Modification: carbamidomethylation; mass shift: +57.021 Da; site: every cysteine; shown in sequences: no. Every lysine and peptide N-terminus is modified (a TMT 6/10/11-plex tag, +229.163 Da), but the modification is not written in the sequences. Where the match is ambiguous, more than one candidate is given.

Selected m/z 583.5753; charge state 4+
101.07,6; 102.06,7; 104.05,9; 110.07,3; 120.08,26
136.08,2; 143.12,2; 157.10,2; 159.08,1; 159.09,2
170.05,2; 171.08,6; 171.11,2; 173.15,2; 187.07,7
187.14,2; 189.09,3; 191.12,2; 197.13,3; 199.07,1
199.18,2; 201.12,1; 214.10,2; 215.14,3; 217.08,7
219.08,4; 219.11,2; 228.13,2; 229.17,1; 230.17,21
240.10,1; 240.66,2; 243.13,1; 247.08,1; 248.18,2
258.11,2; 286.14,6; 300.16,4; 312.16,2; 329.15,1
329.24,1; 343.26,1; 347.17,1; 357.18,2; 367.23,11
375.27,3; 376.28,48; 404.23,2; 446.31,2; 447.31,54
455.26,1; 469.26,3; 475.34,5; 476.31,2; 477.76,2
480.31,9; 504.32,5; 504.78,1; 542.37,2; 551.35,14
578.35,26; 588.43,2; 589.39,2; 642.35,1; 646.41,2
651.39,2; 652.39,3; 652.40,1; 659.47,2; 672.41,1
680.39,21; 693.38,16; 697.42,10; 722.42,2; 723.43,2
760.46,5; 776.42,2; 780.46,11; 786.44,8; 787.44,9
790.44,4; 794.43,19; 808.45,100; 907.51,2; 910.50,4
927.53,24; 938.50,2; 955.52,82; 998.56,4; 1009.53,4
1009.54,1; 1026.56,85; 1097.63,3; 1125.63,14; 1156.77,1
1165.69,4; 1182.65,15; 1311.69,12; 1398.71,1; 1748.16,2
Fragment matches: 101.07 immonium Q, 102.06 immonium E, 104.05 immonium M, 110.07 immonium H, 120.08 immonium F, 143.12 int AV-CO, 157.10 int VG, 159.08 int GE-CO, 171.11 int AV, 187.07 int GE, 187.14 int IT-CO, 189.09 int TD-CO, 191.12 int FA-CO, 197.13 int IT-H2O, 199.07 int TD-H2O, 215.14 int IT, 217.08 int TD, 219.08 int DM-CO, 219.11 int FA, 228.13 int AVG, 230.17 tag ion, 240.10 int EQ-H2O, 240.66 b(2)++, 243.13 int EI, 247.08 int DM, 258.11 int EQ, 286.14 int VGE, 300.16 int GEI, 329.15 int AEQ, 347.17 int QFA, 357.18 int AVGE, 367.23 b(1), 376.28 y(1), 447.31 y(2), 469.26 b(6)-H2O++, 480.31 b(2), 504.78 b(7)-H2O++, 551.35 b(3), 578.35 y(3), 652.40 a(4), 680.39 b(4), 693.38 y(4), 776.42 y(5)-H2O, 780.46 a(5), 790.44 b(5)-H2O, 794.43 y(5), 808.45 b(5), 907.51 y(6), 927.53 a(6), 938.50 b(6)-NH3, 955.52 b(6), 998.56 a(7), 1009.53 b(7)-NH3, 1026.56 b(7), 1097.63 a(8), 1125.63 b(8), 1182.65 b(9), 1311.69 b(10)
Plausible peptides:
1) HLAEQFAVGEIITDMAK, probability 99%
Mods: only the fixed ones; Formula: C99[13C]8H173N23[15N]2O30S; Monoisotopic mass: 2330.2710 Da; Explained intensity: 87%; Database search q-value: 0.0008; Source protein: Serine/threonine-protein kinase VRK1 (VRK1, Q99986); Location: 18-34

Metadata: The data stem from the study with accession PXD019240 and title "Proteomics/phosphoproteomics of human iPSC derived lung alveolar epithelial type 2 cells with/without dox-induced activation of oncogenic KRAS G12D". In terms of species, the sample is from Homo sapiens. The sample: strain: iPSC line with NKX2-1 GFP and SFTPC tdTomato reporters; material: iPSC-derived alveolar epithelial type 2 cells; genotype: doxycycline-inducible KRAS G12D in AAVS1; extract: whole proteome; tmt mix: doxycycline vs vehicle. The protein sample was treated with trypsin for digestion. Instrument for these spectra: Q Exactive HF-X. Note that fragments of known charge are reported as if singly charged.